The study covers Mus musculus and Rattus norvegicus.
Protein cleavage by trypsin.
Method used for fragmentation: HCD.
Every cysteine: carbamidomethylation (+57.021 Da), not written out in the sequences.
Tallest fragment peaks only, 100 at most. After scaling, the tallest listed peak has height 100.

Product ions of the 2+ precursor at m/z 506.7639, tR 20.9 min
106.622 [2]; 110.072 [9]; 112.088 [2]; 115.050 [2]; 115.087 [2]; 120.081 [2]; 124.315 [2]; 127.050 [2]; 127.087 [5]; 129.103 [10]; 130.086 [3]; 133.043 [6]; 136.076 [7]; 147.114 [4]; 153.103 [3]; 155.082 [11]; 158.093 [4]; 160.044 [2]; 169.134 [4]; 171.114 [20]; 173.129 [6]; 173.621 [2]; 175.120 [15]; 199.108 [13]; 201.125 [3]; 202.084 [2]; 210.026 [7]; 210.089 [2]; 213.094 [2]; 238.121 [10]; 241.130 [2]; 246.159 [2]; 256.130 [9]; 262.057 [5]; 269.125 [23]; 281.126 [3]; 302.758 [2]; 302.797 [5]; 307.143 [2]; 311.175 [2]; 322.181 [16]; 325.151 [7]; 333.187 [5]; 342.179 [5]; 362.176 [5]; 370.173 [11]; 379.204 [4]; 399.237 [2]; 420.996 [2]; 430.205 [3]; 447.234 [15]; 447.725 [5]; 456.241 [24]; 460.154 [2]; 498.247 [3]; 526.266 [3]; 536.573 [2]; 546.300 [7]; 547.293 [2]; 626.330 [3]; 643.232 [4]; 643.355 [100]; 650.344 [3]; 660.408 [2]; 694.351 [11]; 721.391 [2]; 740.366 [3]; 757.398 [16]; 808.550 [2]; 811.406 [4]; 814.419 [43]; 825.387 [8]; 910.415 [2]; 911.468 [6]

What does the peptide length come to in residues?
The peptide is 10 residues long.

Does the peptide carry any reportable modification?
No, nothing to report.

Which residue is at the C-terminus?
Arginine, i.e. R.

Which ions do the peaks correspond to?
643.36 (y6), 814.42 (y8), 456.24 (y9^2+), 269.13 (int. PGN), 171.11 (a2), 757.40 (y7), 322.18 (y6^2+), 175.12 (y1), 447.23 (y4), 199.11 (b2), 370.17 (b4), 155.08 (int. PG), 238.12 (b3-H2O), 256.13 (b3), 546.30 (y5), 911.47 (y9), 342.18 (a4), 447.73 (y9-NH3^2+), 127.09 (int. PG-CO), 333.19 (y3), 158.09 (y1-NH3), 379.20 (y7^2+), 626.33 (y6-NH3), 430.21 (y4-NH3), 740.37 (y7-NH3), 498.25 (p-NH3^2+), 112.09 (immonium R-NH3), 246.16 (y2), 311.18 (int. NPV), 202.08 (int. NS)

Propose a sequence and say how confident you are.
TPGNPVNSAR
Estimated probability: 99%
Other possibilities: -